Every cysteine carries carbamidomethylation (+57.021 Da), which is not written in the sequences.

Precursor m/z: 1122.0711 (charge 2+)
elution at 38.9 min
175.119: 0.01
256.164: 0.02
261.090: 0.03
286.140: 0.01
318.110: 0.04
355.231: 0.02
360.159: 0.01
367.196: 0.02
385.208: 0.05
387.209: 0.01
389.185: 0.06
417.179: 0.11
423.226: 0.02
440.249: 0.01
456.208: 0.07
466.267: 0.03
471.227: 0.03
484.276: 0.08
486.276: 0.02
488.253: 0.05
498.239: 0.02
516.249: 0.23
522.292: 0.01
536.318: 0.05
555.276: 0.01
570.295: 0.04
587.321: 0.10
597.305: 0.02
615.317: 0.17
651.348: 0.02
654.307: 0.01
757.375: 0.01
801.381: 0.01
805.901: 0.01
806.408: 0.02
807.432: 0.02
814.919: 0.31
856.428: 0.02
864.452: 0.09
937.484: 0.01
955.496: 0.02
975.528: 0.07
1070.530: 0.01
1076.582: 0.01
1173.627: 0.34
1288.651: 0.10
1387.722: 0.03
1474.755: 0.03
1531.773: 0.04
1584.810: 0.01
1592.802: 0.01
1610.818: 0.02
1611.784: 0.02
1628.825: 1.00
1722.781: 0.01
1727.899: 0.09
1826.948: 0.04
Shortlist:
1) MEGVVVPGSVDPTPAGVDFTIR	confident
Elemental formula: C99H159N25O32S
Calculated mass: 2242.1304 Da
Intensity explained: 91%
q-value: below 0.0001
From protein: Cytochrome c-type biogenesis protein CcmE (ccmE, A0A0D8FTD1)
Organism: Ferrimicrobium acidiphilum
Order not fixed by the main ion series: M1-E2, P14-A15, G16-V17, F19-I21
Fragment assignments: y16 (1628.825) | y11 (1173.627) | y16++ (814.919) | b5 (516.249) | b6 (615.317) | b4 (417.179) | y11++ (587.321) | y12 (1288.651) | y17 (1727.899) | y17++ (864.452) | y9 (975.528) | internal PGSVD (456.208) | a4 (389.185) | a5 (488.253) | y4 (536.318) | internal EGVV (385.208) | b3 (318.110) | y15 (1531.773) | y18 (1826.948) | y13 (1387.722) | y14 (1474.755) | b2 (261.090) | y5 (651.348) | internal PTPA (367.196) | b6-H2O (597.305) | y16-H2O (1610.818) | internal GVV (256.164) | b10 (955.496) | b9 (856.428) | b5-H2O (498.239) | y7 (807.432) | y16-NH3++ (806.408) | y16-NH3 (1611.784) | internal EGV (286.140) | b10-H2O (937.484) | y16-H2O++ (805.901) | b11 (1070.530) | y10 (1076.582) | y1 (175.119) | b17 (1592.802) | y15-H2O++ (757.375)

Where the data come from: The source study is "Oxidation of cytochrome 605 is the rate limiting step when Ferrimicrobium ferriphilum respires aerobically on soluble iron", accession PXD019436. The origin of the sample is Ferrimicrobium acidiphilum DSM 19497. Cells lysed in 1% SDS with sonication, reduced with TCEP, alkylated with iodoacetamide, chloroform-methanol precipitated, trypsin digested, SepPak cleaned, basic reverse phase fractionated into 12 fractions; nano C18 LC on Orbitrap Fusion, DDA HCD. Sample conditions: strain: DSM 19497; material: cells. The proteins were cleaved with trypsin. MS/MS on Orbitrap Fusion, fragmentation by HCD.